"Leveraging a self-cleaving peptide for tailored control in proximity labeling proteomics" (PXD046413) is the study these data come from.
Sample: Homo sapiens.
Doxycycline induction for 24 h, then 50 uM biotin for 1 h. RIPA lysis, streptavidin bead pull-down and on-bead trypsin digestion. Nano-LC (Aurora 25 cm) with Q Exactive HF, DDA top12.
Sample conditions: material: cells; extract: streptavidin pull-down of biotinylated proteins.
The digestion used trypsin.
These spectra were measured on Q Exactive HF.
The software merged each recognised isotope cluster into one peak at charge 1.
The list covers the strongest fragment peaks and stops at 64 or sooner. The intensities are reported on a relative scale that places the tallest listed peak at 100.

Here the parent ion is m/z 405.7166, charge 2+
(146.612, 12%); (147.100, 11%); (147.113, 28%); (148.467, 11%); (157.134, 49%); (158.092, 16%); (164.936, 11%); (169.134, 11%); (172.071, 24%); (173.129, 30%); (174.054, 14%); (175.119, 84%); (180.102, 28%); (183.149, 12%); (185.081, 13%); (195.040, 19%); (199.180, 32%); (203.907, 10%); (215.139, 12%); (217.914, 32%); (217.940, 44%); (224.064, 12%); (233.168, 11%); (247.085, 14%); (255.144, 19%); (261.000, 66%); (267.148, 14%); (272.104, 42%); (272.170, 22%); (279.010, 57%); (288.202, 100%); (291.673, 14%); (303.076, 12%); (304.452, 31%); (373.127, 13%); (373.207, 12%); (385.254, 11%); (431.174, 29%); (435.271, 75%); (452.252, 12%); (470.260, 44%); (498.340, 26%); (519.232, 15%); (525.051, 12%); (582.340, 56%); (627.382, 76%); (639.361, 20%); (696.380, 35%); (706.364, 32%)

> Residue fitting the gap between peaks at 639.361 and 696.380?
For a gap of 57.019, the match is glycine (G), with residue mass 57.021.

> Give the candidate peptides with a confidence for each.
NGGFFLR (prob. 99%)

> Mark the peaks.
158.092 [y1-NH3], 172.071 [b2], 175.119 [y1], 288.202 [y2], 291.673 [y4^2], 435.271 [y3], 582.340 [y4], 639.361 [y5], 696.380 [y6]

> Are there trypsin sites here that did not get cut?
There are none.

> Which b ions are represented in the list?
b2.

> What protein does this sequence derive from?
Fibroblast growth factor 2 (FGF2, P09038), residues 169 to 175.

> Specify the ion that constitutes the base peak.
The peak at m/z 288.202 comes from y2, that is, the last 2 residues (LR), charge 1+.